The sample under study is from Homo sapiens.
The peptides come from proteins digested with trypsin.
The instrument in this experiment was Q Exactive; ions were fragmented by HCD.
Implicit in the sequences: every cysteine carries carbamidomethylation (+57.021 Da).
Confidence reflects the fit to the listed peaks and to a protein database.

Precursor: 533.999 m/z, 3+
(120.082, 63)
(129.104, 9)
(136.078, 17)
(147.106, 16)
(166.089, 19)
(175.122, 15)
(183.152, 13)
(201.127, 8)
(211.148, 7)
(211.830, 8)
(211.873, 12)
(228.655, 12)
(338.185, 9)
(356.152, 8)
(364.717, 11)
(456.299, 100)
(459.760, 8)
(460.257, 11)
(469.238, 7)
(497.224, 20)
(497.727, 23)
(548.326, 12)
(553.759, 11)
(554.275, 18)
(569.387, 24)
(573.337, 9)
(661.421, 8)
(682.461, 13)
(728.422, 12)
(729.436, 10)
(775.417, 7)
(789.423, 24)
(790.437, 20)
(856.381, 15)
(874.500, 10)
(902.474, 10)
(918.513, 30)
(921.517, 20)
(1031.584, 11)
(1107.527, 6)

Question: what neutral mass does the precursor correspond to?
Computed: 1598.975 Da. Method: (m/z − 1.00728) × 3.

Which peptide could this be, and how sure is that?
#1 LSHPLLEQLLPALR - high

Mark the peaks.
y1 (175.12), y4 (456.30), y4^2+ (228.66), y5 (569.39), y6 (682.46), b2 (201.13), b3 (338.19), b5 (548.33), b6 (661.42), b7 (790.44), b8 (918.51), b8^2+ (459.76), b9 (1031.58)

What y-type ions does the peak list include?
y1, y4, y5 and y6.

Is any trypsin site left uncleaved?
Missed cleavages: none.

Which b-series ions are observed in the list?
b2, b3, b5, b6, b7, b8 and b9.

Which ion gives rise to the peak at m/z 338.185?
Assignment for m/z 338.185: b3, i.e. the first 3 residues (LSH), charge 1+.